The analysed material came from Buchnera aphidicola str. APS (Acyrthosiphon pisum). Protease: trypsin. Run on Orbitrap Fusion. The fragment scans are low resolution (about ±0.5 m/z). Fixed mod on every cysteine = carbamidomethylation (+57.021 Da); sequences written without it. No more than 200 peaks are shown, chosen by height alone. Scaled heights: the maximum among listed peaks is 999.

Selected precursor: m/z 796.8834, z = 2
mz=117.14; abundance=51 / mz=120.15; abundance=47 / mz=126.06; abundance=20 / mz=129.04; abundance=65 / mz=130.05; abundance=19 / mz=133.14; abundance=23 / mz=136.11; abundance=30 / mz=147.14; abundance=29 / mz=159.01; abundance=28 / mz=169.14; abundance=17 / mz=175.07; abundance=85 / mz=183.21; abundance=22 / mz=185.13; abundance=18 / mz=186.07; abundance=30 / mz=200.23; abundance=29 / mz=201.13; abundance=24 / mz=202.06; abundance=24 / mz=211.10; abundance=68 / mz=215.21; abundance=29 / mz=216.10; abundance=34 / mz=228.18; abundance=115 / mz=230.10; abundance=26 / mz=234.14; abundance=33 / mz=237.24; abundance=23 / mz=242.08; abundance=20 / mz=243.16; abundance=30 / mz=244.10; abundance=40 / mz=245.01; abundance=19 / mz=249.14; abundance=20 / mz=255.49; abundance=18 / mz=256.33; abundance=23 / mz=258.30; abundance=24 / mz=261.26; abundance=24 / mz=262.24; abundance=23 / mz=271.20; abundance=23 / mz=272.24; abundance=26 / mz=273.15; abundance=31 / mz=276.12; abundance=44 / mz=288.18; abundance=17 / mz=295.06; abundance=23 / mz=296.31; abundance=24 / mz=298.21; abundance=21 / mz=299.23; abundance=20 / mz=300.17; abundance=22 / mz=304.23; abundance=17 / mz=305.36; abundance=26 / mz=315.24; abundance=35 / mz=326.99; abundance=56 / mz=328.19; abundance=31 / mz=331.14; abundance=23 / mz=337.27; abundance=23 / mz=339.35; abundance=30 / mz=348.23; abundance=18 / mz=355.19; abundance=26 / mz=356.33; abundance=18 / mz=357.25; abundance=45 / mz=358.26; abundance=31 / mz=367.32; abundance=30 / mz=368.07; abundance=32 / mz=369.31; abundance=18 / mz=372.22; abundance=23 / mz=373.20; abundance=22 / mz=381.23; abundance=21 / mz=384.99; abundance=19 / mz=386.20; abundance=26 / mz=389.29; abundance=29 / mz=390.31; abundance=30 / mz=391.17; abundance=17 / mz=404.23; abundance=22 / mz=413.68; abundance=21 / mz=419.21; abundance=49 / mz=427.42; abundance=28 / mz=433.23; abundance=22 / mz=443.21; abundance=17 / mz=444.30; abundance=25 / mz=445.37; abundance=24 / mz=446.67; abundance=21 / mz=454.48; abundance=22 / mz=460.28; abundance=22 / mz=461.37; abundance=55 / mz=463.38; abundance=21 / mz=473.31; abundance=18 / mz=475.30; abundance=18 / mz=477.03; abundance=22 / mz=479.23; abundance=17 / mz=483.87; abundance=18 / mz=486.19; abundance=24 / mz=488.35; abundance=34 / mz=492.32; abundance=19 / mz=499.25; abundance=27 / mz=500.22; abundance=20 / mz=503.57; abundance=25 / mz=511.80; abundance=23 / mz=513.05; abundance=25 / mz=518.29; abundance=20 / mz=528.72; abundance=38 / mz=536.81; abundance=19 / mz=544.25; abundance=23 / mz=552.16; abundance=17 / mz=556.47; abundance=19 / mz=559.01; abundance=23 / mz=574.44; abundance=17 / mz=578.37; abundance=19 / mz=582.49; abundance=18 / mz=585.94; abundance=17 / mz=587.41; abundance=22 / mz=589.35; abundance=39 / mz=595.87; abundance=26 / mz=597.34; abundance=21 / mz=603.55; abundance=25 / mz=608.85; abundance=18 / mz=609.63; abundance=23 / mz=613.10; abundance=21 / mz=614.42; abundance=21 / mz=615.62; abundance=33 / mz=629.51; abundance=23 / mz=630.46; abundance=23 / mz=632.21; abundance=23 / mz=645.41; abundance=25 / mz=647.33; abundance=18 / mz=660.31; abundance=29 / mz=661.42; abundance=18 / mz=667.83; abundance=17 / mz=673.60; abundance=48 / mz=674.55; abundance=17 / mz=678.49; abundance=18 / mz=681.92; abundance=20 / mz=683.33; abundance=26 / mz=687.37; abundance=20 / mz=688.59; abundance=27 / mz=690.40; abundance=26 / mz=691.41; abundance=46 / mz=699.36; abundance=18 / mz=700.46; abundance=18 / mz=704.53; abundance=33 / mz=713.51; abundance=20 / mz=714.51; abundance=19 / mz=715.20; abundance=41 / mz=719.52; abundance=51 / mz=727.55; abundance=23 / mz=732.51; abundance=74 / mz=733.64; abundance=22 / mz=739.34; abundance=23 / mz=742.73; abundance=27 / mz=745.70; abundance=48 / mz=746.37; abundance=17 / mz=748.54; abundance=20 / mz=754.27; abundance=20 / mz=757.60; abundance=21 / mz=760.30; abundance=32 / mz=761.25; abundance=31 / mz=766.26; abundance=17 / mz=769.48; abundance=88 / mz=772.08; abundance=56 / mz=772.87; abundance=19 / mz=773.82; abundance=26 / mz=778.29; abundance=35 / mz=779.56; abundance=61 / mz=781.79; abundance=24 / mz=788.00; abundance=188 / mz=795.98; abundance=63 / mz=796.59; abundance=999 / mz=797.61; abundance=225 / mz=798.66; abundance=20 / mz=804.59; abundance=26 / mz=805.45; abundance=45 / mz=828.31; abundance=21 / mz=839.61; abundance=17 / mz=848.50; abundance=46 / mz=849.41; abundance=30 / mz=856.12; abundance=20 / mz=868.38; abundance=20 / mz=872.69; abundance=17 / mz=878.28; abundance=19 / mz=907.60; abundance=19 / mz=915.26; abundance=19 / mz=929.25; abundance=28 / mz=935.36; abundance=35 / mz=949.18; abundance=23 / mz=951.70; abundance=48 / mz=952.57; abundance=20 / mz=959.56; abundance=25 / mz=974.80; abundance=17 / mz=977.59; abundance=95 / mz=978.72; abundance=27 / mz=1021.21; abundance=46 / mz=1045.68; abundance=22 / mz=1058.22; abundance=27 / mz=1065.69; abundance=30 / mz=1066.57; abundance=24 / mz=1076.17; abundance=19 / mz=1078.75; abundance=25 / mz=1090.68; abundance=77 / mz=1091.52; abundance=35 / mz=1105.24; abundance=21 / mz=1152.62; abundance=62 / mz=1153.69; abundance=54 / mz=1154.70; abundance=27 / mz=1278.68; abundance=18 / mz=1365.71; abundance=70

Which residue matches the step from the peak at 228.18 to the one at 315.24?
The separation is 87.06, consistent with serine (S) at residue mass 87.03.

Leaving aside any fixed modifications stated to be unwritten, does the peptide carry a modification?
No.

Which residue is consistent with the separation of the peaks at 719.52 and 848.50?
The spacing of 128.98 matches glutamate (E), whose residue mass is 129.04.

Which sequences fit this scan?
VQSGMLEESNVNASK - 99%

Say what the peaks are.
147.14 is y1 | 305.36 is y3 | 719.52 is y7 | 848.50 is y8 | 977.59 is y9 | 1090.68 is y10 | 1278.68 is y12 | 1365.71 is y13 | 228.18 is b2 | 315.24 is b3 | 372.22 is b4 | 298.21 is b3-NH3 | 200.23 is a2 | 475.30 is a5 | 788.00 is parent-H2O 2+ | 849.41 is y8 M+1 | 978.72 is y9 M+1 | 1091.52 is y10 M+1